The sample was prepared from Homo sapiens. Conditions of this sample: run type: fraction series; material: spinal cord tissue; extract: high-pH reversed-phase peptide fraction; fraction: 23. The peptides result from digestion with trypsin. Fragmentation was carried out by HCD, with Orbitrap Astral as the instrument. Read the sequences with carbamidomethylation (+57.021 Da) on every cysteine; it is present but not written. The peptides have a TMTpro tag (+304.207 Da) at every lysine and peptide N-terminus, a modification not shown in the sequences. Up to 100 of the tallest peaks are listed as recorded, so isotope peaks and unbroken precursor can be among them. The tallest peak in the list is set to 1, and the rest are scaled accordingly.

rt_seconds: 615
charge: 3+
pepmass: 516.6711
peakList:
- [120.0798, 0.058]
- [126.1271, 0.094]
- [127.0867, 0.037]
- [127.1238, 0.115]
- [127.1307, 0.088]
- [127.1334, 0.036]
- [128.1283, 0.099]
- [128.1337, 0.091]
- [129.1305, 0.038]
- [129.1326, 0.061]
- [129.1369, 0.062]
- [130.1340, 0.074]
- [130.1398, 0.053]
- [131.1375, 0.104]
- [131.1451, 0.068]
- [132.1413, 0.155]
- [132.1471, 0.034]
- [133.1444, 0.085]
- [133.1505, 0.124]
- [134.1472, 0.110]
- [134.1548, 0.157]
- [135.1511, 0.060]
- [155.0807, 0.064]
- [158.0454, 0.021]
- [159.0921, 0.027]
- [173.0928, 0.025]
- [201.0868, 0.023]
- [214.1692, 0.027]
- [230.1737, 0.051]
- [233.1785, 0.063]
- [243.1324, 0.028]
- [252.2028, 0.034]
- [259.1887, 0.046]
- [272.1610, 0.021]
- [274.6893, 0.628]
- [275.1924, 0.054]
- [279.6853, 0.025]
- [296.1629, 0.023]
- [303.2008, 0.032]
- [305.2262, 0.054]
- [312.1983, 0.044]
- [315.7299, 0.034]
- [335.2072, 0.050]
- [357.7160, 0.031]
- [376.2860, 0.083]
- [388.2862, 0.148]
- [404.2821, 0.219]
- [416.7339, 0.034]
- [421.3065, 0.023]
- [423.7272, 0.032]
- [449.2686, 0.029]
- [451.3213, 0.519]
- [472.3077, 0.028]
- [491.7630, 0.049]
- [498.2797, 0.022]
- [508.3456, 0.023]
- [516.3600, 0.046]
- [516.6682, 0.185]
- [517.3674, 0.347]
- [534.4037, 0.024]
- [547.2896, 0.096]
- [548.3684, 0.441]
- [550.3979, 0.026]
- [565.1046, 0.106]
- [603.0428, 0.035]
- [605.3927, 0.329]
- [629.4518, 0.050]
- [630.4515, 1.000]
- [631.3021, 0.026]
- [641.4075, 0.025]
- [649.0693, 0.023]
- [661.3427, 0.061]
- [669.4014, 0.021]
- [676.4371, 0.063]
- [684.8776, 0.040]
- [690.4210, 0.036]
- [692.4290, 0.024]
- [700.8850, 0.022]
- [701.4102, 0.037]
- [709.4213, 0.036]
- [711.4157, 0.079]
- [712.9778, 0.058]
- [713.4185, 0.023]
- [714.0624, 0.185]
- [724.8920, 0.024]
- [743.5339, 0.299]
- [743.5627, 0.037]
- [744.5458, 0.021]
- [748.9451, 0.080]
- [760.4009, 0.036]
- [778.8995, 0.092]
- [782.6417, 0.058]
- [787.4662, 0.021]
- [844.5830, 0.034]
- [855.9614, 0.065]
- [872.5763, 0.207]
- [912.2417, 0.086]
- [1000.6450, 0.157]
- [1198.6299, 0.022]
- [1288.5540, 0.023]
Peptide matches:
1. VLLLEAGPK - almost certain
Formula: C60[13C]14H128N12[15N]4O18
Intensity explained: 67%
Backbone bonds with an ion: 7 of 8
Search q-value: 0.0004
Taxon: Homo sapiens
Marked peaks:
m/z 630.4515: b3
m/z 274.6893: y2^2
m/z 451.3213: y1
m/z 548.3684: y2
m/z 605.3927: y3
m/z 743.5339: b4
m/z 404.2821: b1
m/z 872.5763: b5
m/z 516.6682: prec^3
m/z 134.1548: reporter ion
m/z 1000.6450: b7
m/z 132.1413: reporter ion
m/z 133.1505: reporter ion
m/z 127.1238: reporter ion
m/z 134.1472: reporter ion
m/z 131.1375: reporter ion
m/z 128.1283: reporter ion
m/z 126.1271: reporter ion
m/z 128.1337: reporter ion
m/z 127.1307: reporter ion
m/z 133.1444: reporter ion
m/z 376.2860: a1
m/z 130.1340: reporter ion
m/z 131.1451: reporter ion
m/z 155.0807: int(GP)
m/z 676.4371: y4
m/z 129.1369: reporter ion
m/z 129.1326: reporter ion
m/z 135.1511: reporter ion
m/z 275.1924: y2^2+i
m/z 130.1398: reporter ion
m/z 129.1305: reporter ion
m/z 127.0867: int(GP-CO)
m/z 127.1334: reporter ion
m/z 844.5830: a5
m/z 132.1471: reporter ion
m/z 303.2008: y3^2
m/z 243.1324: int(LE)
m/z 173.0928: int(EA-CO)
m/z 201.0868: int(EA)
m/z 787.4662: y5-H2O